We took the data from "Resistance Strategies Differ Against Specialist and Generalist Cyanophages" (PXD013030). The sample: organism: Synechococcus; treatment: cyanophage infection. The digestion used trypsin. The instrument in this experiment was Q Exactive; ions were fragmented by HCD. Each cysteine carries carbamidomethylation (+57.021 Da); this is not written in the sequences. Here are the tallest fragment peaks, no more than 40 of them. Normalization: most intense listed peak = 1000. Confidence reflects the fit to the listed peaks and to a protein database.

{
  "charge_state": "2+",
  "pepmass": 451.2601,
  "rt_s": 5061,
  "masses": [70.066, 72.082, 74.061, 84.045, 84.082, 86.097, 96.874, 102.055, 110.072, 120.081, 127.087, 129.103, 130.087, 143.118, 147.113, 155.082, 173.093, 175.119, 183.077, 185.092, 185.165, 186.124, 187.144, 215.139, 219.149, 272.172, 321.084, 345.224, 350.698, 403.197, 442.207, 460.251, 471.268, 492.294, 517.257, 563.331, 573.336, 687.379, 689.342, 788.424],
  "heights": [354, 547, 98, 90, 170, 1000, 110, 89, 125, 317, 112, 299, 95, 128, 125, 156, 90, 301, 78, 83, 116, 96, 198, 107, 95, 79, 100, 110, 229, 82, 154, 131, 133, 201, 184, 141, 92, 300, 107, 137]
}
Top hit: LTNLDAVR (0.99)
Modifications: none | Theoretical neutral mass: 900.5029 Da | Error: +3.1 ppm | Explained intensity: 42% | Measured neutral mass: 900.506 Da
Assigned peaks: 72.082 is imm V | 74.061 is imm T | 86.097 is imm L/I | 175.119 is y1 | 187.144 is a2 | 215.139 is b2 | 345.224 is y3 | 460.251 is y4 | 573.336 is y5 | 687.379 is y6 | 788.424 is y7